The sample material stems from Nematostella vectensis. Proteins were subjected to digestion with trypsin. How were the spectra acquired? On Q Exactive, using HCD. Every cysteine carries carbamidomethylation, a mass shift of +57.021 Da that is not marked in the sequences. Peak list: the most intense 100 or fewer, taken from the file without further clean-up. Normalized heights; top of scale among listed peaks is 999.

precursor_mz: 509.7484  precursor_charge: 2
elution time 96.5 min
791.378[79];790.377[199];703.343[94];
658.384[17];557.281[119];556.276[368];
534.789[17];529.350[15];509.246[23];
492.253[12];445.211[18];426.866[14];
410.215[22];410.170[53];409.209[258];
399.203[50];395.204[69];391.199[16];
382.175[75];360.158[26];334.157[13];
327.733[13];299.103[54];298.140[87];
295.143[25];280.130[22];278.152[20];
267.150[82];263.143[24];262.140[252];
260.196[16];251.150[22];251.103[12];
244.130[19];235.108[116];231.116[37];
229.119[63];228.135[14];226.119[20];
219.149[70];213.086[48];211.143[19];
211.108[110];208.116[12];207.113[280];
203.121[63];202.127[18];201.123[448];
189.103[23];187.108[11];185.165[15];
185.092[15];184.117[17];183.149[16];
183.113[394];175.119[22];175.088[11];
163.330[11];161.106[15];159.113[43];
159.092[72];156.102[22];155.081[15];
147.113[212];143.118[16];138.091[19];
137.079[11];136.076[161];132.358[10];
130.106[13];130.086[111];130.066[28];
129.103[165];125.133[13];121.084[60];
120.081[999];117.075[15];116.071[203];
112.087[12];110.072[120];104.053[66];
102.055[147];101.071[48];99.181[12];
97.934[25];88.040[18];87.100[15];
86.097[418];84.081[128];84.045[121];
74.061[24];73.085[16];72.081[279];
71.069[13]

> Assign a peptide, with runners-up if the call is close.
EVSFFFDK (near certain, 99%)

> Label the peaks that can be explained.
imm V	72.081
imm V+i	73.085
imm E-H2O	84.045
imm K-NH3	84.081
imm D	88.040
a(1)	102.055
imm F	120.081
imm F+i	121.084
y(1)-H2O	129.103
y(1)-NH3	130.086
y(1)-H2O+i	130.106
y(1)	147.113
int(VS-CO)	159.113
int(VS)	187.108
a(2)	201.123
a(2)+i	202.127
int(SF-CO)	207.113
int(SF-CO)+i	208.116
b(2)-H2O	211.108
b(2)	229.119
int(SF)	235.108
y(2)-H2O	244.130
y(2)	262.140
y(2)+i	263.143
int(FF-CO)	267.150
int(FF)	295.143
b(3)-H2O	298.140
int(SFF)	382.175
y(3)-H2O	391.199
y(3)	409.209
int(FFD)	410.170
y(3)+i	410.215
b(4)-H2O	445.211
y(4)	556.276
y(4)+i	557.281
y(5)	703.343
y(6)	790.377
y(6)+i	791.378

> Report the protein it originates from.
DM10 domain-containing protein (NEMVEDRAFT_v1g125694, A7SP47), residues 214 to 221; number of other genes with the same peptide: 1.

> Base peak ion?
It is imm F at m/z 120.081: the immonium ion of phenylalanine.

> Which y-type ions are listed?
y1, y2, y3, y4, y5 and y6.

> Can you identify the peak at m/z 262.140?
m/z 262.140 = y(2); the last 2 residues (DK), charge 1+.